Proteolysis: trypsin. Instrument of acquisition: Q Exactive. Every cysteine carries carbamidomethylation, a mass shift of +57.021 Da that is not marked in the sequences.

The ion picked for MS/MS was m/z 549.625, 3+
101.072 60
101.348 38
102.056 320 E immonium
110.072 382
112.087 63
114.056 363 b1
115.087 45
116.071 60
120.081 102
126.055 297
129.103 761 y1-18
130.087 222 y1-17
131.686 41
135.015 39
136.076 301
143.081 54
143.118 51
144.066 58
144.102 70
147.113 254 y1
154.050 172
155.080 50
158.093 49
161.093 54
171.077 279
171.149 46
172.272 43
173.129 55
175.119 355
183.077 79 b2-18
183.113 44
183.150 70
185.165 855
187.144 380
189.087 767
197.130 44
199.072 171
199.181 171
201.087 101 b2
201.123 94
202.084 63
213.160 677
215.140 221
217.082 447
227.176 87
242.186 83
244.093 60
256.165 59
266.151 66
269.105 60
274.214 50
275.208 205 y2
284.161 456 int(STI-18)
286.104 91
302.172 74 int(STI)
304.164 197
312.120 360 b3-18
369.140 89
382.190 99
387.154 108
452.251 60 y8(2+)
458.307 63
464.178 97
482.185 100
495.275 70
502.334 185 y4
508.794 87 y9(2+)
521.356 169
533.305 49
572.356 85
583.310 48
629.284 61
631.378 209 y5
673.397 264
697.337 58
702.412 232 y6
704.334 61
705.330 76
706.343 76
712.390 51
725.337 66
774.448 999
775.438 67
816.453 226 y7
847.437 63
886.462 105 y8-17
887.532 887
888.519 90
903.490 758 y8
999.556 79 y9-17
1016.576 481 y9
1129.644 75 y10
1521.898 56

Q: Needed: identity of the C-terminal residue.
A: Lysine, symbol K.

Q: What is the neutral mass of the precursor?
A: Neutral mass = 3 × (m/z − 1.00728) = 1645.853 Da.

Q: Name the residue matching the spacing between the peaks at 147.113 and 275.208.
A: The gap equals 128.095 and corresponds to lysine (K), which has a residue mass of 128.095.

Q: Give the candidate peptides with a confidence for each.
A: [Acetyl]-ASESTILSNAENLKK
Estimated confidence: confident